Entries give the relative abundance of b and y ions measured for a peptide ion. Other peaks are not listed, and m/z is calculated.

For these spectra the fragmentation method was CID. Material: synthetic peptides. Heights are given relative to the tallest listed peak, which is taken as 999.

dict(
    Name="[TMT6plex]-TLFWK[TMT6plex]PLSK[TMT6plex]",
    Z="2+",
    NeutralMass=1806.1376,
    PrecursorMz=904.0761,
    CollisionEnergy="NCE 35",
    Mz=np.array([1476.934, 1431.876, 1363.850, 1344.844, 1231.760, 1216.782, 1134.708, 1030.703, 777.450, 738.971, 716.442, 682.429, 673.445, 672.926, 616.384, 608.895, 591.370, 576.392, 567.857, 515.855, 463.308, 444.302, 376.276, 331.218]),
    abundance=np.array([60, 50, 190, 80, 20, 250, 649, 290, 160, 160, 50, 150, 999, 80, 10, 70, 200, 50, 70, 30, 120, 140, 150, 70]),
    ann=["y8", "b8", "y7", "b7", "b6", "y6", "b5", "y5", "b4", "y8++", "b8++", "y7++", "y4", "b7++", "b6++", "y6++", "b3", "y3", "b5++", "y5++", "y2", "b2", "y1", "b1"]
)

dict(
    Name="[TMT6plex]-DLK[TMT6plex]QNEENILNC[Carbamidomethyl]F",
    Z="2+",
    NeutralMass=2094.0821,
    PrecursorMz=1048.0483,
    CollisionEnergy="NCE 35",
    Mz=np.array([1769.980, 1750.900, 1655.937, 1637.815, 1542.853, 1429.769, 1315.726, 1280.558, 1186.683, 1057.641, 1038.456, 965.509, 943.598, 885.494, 828.472, 815.539, 780.371, 771.930, 715.388, 666.328, 658.367, 593.845, 553.244, 458.281, 440.160, 345.197, 326.117]),
    abundance=np.array([30, 60, 130, 20, 180, 100, 140, 10, 110, 60, 30, 370, 120, 969, 709, 80, 20, 669, 999, 10, 170, 80, 20, 20, 20, 80, 30]),
    ann=["b11", "y12", "b10", "y11", "b9", "b8", "b7", "y10", "b6", "b5", "y8", "b12++", "b4", "b11++", "b10++", "b3", "y6", "b9++", "b8++", "y5", "b7++", "b6++", "y4", "b2", "y3", "b1", "y2"]
)

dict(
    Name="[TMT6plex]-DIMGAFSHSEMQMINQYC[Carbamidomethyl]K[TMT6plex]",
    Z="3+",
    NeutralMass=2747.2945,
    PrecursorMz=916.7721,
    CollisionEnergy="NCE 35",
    Mz=np.array([1660.769, 1573.737, 1444.695, 1435.655, 1313.654, 1304.614, 1202.560, 1187.020, 1185.596, 1175.572, 1146.018, 1107.005, 1088.540, 1054.555, 1025.473, 1016.468, 961.444, 951.481, 942.934, 941.471, 904.423, 899.418, 864.449, 847.881, 830.888, 827.428, 787.372, 782.360, 722.851, 718.331, 717.380, 699.370, 652.811, 646.343, 589.322, 588.289, 544.773, 536.306, 458.281, 376.276, 345.197]),
    abundance=np.array([45, 23, 45, 23, 68, 45, 45, 136, 182, 23, 45, 91, 91, 272, 295, 114, 227, 182, 250, 636, 204, 295, 204, 840, 114, 340, 68, 999, 23, 340, 114, 477, 250, 68, 68, 136, 68, 227, 45, 318, 45]),
    ann=["y11", "y10", "y9", "b11", "y8", "b10", "y18++", "b18++", "y7", "b9", "y17++", "b17++", "b8", "y6", "b16++", "y14++", "b15++", "b7", "y13++", "y5", "b14++", "y12++", "b6", "b13++", "y11++", "y4", "y10++", "b12++", "y9++", "b11++", "b5", "y3", "b10++", "b4", "b3", "b9++", "b8++", "y2", "b2", "y1", "b1"]
)

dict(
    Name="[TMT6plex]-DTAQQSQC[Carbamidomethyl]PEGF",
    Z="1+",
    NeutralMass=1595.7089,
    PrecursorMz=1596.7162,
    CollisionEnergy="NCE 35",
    Mz=np.array([1431.637, 1374.616, 1252.526, 1245.573, 1151.479, 1148.520, 1080.442, 988.490, 952.383, 860.431, 824.324, 773.399, 645.341, 609.234, 517.282, 446.245]),
    abundance=np.array([250, 559, 30, 30, 10, 999, 10, 529, 20, 250, 20, 460, 250, 30, 80, 10]),
    ann=["b11", "b10", "y11", "b9", "y10", "b8", "y9", "b7", "y8", "b6", "y7", "b5", "b4", "y5", "b3", "b2"]
)

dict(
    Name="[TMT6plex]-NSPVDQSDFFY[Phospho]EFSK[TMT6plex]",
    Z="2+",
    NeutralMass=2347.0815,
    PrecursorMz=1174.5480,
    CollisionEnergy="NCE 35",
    Mz=np.array([1972.820, 1917.851, 1885.788, 1820.798, 1738.720, 1721.730, 1609.677, 1606.703, 1478.644, 1391.612, 1366.648, 1276.585, 1219.579, 1129.517, 1072.511, 1002.945, 982.448, 959.429, 957.484, 910.903, 870.452, 861.369, 803.855, 742.393, 739.826, 739.419, 696.310, 638.796, 627.366, 610.376, 528.298, 463.308, 431.245, 376.276, 344.213]),
    abundance=np.array([70, 110, 30, 40, 60, 100, 50, 10, 110, 130, 140, 509, 120, 310, 509, 110, 160, 110, 140, 40, 140, 50, 30, 999, 30, 100, 30, 10, 100, 130, 20, 50, 120, 200, 50]),
    ann=["b14", "y13", "b13", "y12", "b12", "y11", "b11", "y10", "y9", "y8", "b10", "y7", "b9", "y6", "b8", "y14++", "y5", "y13++", "b7", "y12++", "b6", "y11++", "y10++", "b5", "y9++", "y4", "y8++", "y7++", "b4", "y3", "b3", "y2", "b2", "y1", "b1"]
)

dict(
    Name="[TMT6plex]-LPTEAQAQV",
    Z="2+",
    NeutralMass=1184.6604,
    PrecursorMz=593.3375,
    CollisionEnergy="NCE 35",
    Mz=np.array([940.530, 869.493, 843.421, 741.434, 670.397, 645.320, 541.355, 516.278, 445.241, 343.254, 317.182, 246.145]),
    abundance=np.array([868, 999, 289, 316, 421, 53, 131, 158, 79, 342, 237, 263]),
    ann=["b7", "b6", "y8", "b5", "b4", "y6", "b3", "y5", "y4", "b1", "y3", "y2"]
)

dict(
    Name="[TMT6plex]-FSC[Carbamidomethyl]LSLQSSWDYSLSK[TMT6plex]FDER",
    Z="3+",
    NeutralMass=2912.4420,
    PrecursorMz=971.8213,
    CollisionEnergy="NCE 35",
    Mz=np.array([1848.897, 1703.794, 1674.833, 1540.730, 1488.753, 1373.726, 1370.172, 1305.651, 1269.113, 1248.138, 1239.624, 1225.597, 1210.663, 1174.604, 1152.592, 1145.581, 1123.631, 1089.039, 1065.560, 1045.523, 1010.547, 937.501, 924.952, 923.515, 881.436, 837.920, 824.417, 744.880, 737.385, 687.367, 624.301, 605.835, 566.257, 562.319, 505.777, 464.271, 377.239, 304.162]),
    abundance=np.array([10, 10, 30, 150, 20, 60, 150, 999, 90, 40, 30, 20, 40, 50, 50, 30, 30, 70, 100, 20, 50, 80, 40, 40, 40, 30, 100, 20, 70, 350, 60, 10, 20, 10, 20, 20, 40, 170]),
    ann=["y13", "b12", "y11", "b11", "y10", "y9", "b19++", "b18++", "y19++", "b17++", "b9", "y18++", "y8", "b16++", "b8", "y17++", "y7", "y16++", "b7", "y15++", "y6", "b6", "y13++", "y5", "y12++", "y11++", "b5", "y10++", "b4", "y9++", "b3", "y8++", "y4", "y7++", "y6++", "b2", "b1", "y2"]
)

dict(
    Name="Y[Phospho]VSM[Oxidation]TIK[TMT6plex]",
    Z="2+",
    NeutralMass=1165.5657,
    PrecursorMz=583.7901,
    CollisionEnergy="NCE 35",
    Mz=np.array([824.475, 791.305, 737.443, 678.220, 590.407, 577.173, 489.360, 462.275, 430.137, 412.741, 376.276, 369.225, 343.105]),
    abundance=np.array([270, 450, 110, 150, 270, 40, 270, 20, 70, 380, 999, 30, 110]),
    ann=["y5", "b6", "y4", "b5", "y3", "b4", "y2", "y6++", "b3", "y5++", "y1", "y4++", "b2"]
)

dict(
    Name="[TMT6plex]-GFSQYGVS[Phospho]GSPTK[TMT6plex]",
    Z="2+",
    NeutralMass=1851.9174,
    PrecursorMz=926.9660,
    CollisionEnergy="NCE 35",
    Mz=np.array([1477.656, 1419.672, 1376.609, 1332.640, 1279.556, 1204.581, 1192.524, 1135.502, 1041.518, 984.496, 968.504, 885.428, 869.435, 812.414, 783.874, 718.430, 710.340, 666.824, 661.408, 649.351, 602.794, 574.376, 521.292, 477.323, 443.218, 434.260, 376.276, 287.192]),
    abundance=np.array([40, 10, 30, 10, 40, 40, 10, 30, 50, 20, 140, 160, 999, 200, 40, 290, 20, 20, 40, 90, 60, 360, 50, 20, 10, 80, 280, 10]),
    ann=["b12", "y11", "b11", "y10", "b10", "y9", "b9", "b8", "y8", "y7", "b7", "y6", "b6", "b5", "y12++", "y5", "y11++", "y10++", "y4", "b4", "y9++", "y3", "b3", "y2", "y6++", "b2", "y1", "b1"]
)

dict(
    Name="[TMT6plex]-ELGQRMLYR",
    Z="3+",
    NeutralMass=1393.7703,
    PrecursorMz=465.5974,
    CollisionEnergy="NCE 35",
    Mz=np.array([1057.603, 657.377, 610.837, 582.307, 529.318, 518.790, 472.297, 451.266, 433.737, 407.243, 369.708, 359.213, 338.182, 291.657, 226.137, 175.119]),
    abundance=np.array([20, 100, 999, 430, 859, 849, 290, 390, 40, 310, 30, 440, 180, 10, 10, 190]),
    ann=["b7", "b4", "b8++", "y4", "b3", "y8++", "b2", "y3", "y6++", "b5++", "y5++", "b1", "y2", "y4++", "y3++", "y1"]
)

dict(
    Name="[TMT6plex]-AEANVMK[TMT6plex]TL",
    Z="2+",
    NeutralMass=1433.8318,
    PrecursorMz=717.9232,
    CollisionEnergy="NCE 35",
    Mz=np.array([1134.639, 1005.596, 934.559, 845.439, 820.516, 721.448, 652.376, 615.330, 601.852, 590.407, 501.287, 430.250, 301.207]),
    abundance=np.array([210, 360, 210, 180, 140, 240, 390, 400, 999, 200, 140, 330, 130]),
    ann=["y8", "y7", "y6", "b6", "y5", "y4", "b8++", "b4", "b7++", "y3", "b3", "b2", "b1"]
)

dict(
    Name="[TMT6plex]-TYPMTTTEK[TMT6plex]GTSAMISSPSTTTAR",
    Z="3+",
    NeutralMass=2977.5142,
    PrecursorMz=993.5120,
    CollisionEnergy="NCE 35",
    Mz=np.array([1827.956, 1756.919, 1511.818, 1467.711, 1410.689, 1402.708, 1367.190, 1324.659, 1316.666, 1309.642, 1266.142, 1243.127, 1222.610, 1215.619, 1194.601, 1154.560, 1151.573, 1129.081, 1123.576, 1080.060, 1078.557, 1036.544, 1028.033, 1025.517, 1020.532, 980.002, 977.509, 924.470, 914.482, 912.988, 907.448, 878.963, 835.447, 823.422, 820.416, 784.923, 756.413, 734.359, 733.384, 722.374, 705.848, 655.324, 636.331, 611.808, 591.334, 576.290, 549.299, 494.281, 448.251, 331.218]),
    abundance=np.array([44, 67, 22, 133, 355, 155, 111, 355, 67, 133, 89, 999, 133, 67, 133, 111, 178, 111, 200, 178, 155, 355, 67, 22, 178, 333, 89, 89, 444, 422, 422, 244, 133, 155, 244, 89, 200, 133, 222, 222, 22, 44, 44, 44, 67, 89, 44, 222, 22, 111]),
    ann=["b13", "b12", "b9", "y15", "y14", "b23++", "b22++", "y23++", "b21++", "y13", "b20++", "y22++", "y12", "b19++", "y21++", "b8", "y11", "y20++", "b17++", "b16++", "y19++", "b15++", "y18++", "b7", "y10", "b14++", "y17++", "b6", "b13++", "y16++", "y9", "b12++", "b11++", "b5", "y8", "b10++", "b9++", "y15++", "y7", "b4", "y14++", "y13++", "y6", "y12++", "b3", "y11++", "y5", "b2", "y4", "b1"]
)

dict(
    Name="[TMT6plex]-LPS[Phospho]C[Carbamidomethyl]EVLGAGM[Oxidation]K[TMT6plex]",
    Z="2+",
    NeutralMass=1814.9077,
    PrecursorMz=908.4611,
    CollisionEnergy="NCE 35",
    Mz=np.array([1473.668, 1440.647, 1376.615, 1293.611, 1236.590, 1209.617, 1165.553, 1108.531, 1049.586, 995.447, 920.544, 896.379, 821.475, 767.336, 737.338, 708.391, 688.811, 651.370, 607.305, 605.312, 580.333, 523.311, 460.775, 440.307, 411.241, 376.276, 343.254]),
    abundance=np.array([669, 160, 639, 60, 110, 460, 50, 320, 120, 210, 200, 150, 739, 80, 350, 529, 519, 110, 120, 40, 270, 100, 30, 50, 20, 519, 999]),
    ann=["y11", "b11", "y10", "b10", "b9", "y9", "b8", "b7", "y8", "b6", "y7", "b5", "y6", "b4", "y11++", "y5", "y10++", "y4", "b3", "y9++", "y3", "y2", "y7++", "b2", "y6++", "y1", "b1"]
)